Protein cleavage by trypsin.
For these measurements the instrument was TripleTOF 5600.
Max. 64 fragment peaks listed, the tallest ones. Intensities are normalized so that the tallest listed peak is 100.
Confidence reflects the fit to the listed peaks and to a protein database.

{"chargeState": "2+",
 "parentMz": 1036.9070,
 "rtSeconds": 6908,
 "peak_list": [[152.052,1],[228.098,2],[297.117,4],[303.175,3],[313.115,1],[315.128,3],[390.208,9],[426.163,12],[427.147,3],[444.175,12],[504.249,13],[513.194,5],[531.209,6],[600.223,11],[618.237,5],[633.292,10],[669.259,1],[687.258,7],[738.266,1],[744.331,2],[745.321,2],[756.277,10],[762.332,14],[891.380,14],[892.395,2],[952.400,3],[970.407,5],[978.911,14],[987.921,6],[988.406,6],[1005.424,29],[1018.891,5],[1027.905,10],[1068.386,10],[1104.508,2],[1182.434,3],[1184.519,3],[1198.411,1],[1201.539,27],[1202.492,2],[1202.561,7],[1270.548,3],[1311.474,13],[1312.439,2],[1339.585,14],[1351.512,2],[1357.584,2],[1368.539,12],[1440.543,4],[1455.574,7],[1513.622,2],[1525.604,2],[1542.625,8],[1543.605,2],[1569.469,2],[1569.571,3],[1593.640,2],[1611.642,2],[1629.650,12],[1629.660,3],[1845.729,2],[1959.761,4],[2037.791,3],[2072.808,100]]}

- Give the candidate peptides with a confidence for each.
  1. [Acetyl]-ANSESSSS[Phospho]PVNEEENSQR	very high, 98%

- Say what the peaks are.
  b2 228.098; b3-H2O 297.117; y2 303.175; b3 315.128; y3 390.208; b4-H2O 426.163; b4-NH3 427.147; b4 444.175; y4 504.249; b5-H2O 513.194; b5 531.209; b6-H2O 600.223; b6 618.237; y5 633.292; b7-H2O 687.258; y6-H2O 744.331; y6-NH3 745.321; y6 762.332; y7 891.380; b10-H3PO4 970.407; precursor-H3PO4 2+ 987.921; y8-NH3 988.406; y8 1005.424; precursor-H2O 2+ 1027.905; b10 1068.386; y9 1104.508; b11 1182.434; y10-NH3 1184.519; y10 1201.539; y11-H3PO4 1270.548; b12 1311.474; y11-NH3 1351.512; y12-H3PO4 1357.584; y11 1368.539; b13 1440.543; y12 1455.574; y13-NH3 1525.604; y13 1542.625; b14 1569.571; y14-H2O 1611.642; y14 1629.650; y16 1845.729; y17 1959.761; precursor 2072.808

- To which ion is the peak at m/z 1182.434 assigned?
  You are looking at b11 at m/z 1182.434, which corresponds to the first 11 residues (ANSESSSSPVN), charge 1+.

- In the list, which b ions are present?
  b2, b3, b4, b5, b6, b10, b11, b12, b13 and b14.

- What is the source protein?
  Abscisic acid receptor PYL1 (PYL1, Q8VZS8), residues 2 to 19; it is shared, with other genes numbering 4.